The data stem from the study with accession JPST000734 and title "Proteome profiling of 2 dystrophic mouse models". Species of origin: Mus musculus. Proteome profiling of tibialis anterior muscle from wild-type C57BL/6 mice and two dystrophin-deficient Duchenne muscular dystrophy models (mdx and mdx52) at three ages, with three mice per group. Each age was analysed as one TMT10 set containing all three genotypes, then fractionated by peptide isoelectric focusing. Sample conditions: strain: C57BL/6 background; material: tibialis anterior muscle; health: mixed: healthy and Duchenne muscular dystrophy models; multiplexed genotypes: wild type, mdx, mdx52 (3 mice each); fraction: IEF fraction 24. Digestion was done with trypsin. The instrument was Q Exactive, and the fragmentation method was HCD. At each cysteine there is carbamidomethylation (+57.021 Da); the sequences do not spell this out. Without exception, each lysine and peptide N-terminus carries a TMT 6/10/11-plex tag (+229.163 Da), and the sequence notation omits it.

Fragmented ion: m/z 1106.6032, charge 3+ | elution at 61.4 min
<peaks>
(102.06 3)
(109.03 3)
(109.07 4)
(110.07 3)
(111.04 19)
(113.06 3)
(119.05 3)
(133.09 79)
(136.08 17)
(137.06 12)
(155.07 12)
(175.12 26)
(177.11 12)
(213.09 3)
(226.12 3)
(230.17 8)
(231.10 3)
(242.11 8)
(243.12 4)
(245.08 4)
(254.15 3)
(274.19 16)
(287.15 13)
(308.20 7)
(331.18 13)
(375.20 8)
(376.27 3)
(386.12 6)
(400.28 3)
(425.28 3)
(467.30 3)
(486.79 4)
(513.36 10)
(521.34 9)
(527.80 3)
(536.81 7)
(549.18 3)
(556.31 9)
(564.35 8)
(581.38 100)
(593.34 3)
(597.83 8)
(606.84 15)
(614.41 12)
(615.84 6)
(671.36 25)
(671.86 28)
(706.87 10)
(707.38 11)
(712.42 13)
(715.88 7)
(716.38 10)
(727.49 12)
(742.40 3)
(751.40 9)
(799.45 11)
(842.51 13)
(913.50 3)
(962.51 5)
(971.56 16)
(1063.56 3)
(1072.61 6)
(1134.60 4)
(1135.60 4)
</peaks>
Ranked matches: {"AVLTIDETGTEAAAATVLQVATYSMPPIVR": "almost certain"}
PTMs: only the fixed ones
Chemical formula: C144[13C]4H246N35[15N]O47S
Precursor mass error: +2.6 ppm
Backbone bonds with an ion: 15 of 29
Species: Mus musculus
Order taken from the database: A1-V2, G9-V20, P26-I28
Ions assigned: 102.06 (imm(E)), 136.08 (imm(Y)), 175.12 (y1+), 230.17 (tag ion), 274.19 (y2+), 308.20 (int(PPI)), 400.28 (b2+), 467.30 (y4-NH3+), 513.36 (b3+), 564.35 (y5-NH3+), 581.38 (y5+), 614.41 (b4+), 712.42 (y6+), 727.49 (b5+), 799.45 (y7+), 842.51 (b6+), 962.51 (y8+), 971.56 (b7+), 1063.56 (y9+), 1072.61 (b8+), 1134.60 (y10+), 1135.60 (y10+ isotope)